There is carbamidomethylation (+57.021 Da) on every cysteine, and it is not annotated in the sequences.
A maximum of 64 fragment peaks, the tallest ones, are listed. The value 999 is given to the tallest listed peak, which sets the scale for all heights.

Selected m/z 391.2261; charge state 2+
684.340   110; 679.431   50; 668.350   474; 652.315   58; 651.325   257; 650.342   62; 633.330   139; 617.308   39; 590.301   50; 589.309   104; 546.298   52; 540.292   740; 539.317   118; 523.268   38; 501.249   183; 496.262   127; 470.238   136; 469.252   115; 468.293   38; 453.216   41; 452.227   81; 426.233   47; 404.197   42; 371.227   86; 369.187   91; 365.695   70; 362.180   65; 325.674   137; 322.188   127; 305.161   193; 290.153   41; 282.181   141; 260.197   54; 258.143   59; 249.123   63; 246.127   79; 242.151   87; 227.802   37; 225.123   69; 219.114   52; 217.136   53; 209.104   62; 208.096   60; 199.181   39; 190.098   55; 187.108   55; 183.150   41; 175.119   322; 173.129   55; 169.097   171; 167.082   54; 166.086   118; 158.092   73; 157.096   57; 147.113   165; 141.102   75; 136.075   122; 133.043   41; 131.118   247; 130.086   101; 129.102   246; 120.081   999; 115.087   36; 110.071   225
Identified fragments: {"y(1)-H2O": 129.102, "y(1)-NH3": 130.086, "y(1)": 147.113, "b(2)-H2O": 225.123, "y(6)-H2O^2": 325.674, "y(5)": 539.317, "y(6)-H2O": 650.342, "y(6)-NH3": 651.325, "y(6)": 668.350}
Hits:
#1 LEPPTPK, probability 85%
Mass error: -0.6 ppm | Bond coverage: 3 of 6 | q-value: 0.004 | Source protein: PDZ domain-containing protein 8 (Pdzd8, B9EJ80) | Taxon: Mus musculus | Observed mass: 780.438 Da | Order taken from the database: P3-P6

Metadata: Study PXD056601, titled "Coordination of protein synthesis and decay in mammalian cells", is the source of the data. Sample species: Mus musculus. The protease here was trypsin. The instrument was Orbitrap Exploris 480, and the fragmentation method was HCD.